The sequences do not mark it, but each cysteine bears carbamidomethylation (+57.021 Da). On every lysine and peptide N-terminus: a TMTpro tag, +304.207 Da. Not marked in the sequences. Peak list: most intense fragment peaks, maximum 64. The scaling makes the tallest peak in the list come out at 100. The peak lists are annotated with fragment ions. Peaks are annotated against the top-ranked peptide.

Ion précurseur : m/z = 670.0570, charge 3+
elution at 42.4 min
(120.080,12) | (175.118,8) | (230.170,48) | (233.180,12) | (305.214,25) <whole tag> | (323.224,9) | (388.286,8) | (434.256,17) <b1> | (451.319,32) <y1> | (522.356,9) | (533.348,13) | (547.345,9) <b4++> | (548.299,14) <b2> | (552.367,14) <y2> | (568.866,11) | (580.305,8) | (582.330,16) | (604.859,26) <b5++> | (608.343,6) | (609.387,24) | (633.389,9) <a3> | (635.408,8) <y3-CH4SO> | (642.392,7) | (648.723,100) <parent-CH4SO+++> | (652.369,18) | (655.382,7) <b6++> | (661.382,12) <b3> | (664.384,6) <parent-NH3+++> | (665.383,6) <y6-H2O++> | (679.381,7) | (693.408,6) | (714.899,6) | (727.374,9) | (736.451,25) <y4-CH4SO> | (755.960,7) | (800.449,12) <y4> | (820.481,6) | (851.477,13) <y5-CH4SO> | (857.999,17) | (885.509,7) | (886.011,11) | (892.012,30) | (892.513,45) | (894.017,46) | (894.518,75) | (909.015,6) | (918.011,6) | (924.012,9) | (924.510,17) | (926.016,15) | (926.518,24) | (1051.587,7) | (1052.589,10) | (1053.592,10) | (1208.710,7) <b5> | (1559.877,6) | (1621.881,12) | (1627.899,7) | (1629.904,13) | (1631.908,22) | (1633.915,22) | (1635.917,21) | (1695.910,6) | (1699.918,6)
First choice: ENLKDTM[Oxidation]TK
Estimated confidence: confident, 99%
Elemental formula: C68[13C]21H153N15[15N]6O27S
Explained intensity: 33%
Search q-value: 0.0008
Protein: CD151 antigen (CD151, P48509)
Neutral mass: 2007.149 Da
Residues the ladder does not order: none

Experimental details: The biological material was derived from Homo sapiens. The digesting enzyme was trypsin. MS2 spectra: HCD, acquired on Orbitrap Exploris 480.